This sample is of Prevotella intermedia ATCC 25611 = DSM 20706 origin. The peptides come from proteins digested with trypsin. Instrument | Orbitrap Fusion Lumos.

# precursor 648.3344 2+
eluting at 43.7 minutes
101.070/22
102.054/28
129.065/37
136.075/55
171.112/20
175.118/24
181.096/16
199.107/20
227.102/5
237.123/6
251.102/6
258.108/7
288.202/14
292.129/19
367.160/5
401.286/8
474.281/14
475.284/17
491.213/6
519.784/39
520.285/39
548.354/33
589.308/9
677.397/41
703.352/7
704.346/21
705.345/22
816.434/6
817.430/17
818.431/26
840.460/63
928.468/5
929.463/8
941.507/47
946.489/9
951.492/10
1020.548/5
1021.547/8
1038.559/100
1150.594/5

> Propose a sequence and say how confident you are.
GAEPTYEFILR - very high, 99%

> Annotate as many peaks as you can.
y(1) (175.118), y(2) (288.202), y(3) (401.286), y(4) (548.354), y(5) (677.397), y(6) (840.460), y(7) (941.507), y(8) (1038.559), y(8)++ (519.784), b(2) (129.065), b(3) (258.108), y(8)-H2O (1020.548), a(2) (101.070), int PT-CO (171.112), int PT-H2O (181.096), int PT (199.107), int EP (227.102), int EPTY (491.213), imm(E) (102.054), imm(Y) (136.075), y(8)++ isotope (520.285)
Probably co-isolated: ADYQINDWLR, charge 2, m/z 647.31; its peaks: y(3) (474.281), y(4) (589.308), y(5) (703.352), y(6) (816.434)